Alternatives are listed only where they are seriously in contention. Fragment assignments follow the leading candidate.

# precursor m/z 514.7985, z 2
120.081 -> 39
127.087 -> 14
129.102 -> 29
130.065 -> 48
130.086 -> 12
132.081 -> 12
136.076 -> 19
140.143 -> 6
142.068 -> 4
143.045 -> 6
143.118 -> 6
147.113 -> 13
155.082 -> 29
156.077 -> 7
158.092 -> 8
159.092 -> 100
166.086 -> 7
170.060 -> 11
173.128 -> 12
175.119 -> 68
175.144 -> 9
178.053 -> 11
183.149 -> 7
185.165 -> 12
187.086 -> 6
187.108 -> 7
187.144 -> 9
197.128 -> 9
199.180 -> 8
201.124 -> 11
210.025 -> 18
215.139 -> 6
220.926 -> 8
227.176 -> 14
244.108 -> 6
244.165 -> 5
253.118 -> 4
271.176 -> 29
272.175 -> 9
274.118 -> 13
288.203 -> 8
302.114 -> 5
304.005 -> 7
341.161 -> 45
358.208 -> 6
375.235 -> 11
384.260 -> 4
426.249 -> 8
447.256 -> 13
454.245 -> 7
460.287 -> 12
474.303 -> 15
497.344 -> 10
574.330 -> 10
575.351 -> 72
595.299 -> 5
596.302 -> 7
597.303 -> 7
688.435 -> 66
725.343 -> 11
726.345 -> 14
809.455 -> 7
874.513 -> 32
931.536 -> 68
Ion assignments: 175.12 -> y(1) +R | 288.20 -> y(2) +L | 375.24 -> y(3) +S | 474.30 -> y(4) +V | 575.35 -> y(5) +T | 688.44 -> y(6) +L | 874.51 -> y(7) +W | 931.54 -> y(8) +G | 155.08 -> b(2) +PG | 341.16 -> b(3) +W | 454.25 -> b(4) +L | 158.09 -> y(1)-NH3 | 271.18 -> y(2)-NH3 | 358.21 -> y(3)-NH3 | 127.09 -> a(2) | 426.25 -> a(4) | 173.13 -> int. TV-CO | 187.11 -> int. VS | 187.14 -> int. LT-CO | 197.13 -> int. LT-H2O | 201.12 -> int. TV | 215.14 -> int. LT | 244.11 -> int. GW | 159.09 -> immonium W
Suggested sequence: PGWLTVSLR - confident
Formula: C48H77N13O12; Theoretical neutral mass: 1027.5815 Da; Mass error: +1.0 ppm; Share of listed intensity explained: 58%; Protein's organism: Homo sapiens; Measured neutral mass: 1027.582 Da; Order not fixed by the main ion series: none

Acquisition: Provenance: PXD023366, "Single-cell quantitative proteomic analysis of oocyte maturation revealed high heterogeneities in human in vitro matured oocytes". The sample is from Homo sapiens. Sample conditions: material: oocyte (single cell); time: germinal vesicle stage; treatment: none (immature). The proteins had been digested by trypsin. Recorded with HCD fragmentation (instrument: Q Exactive HF).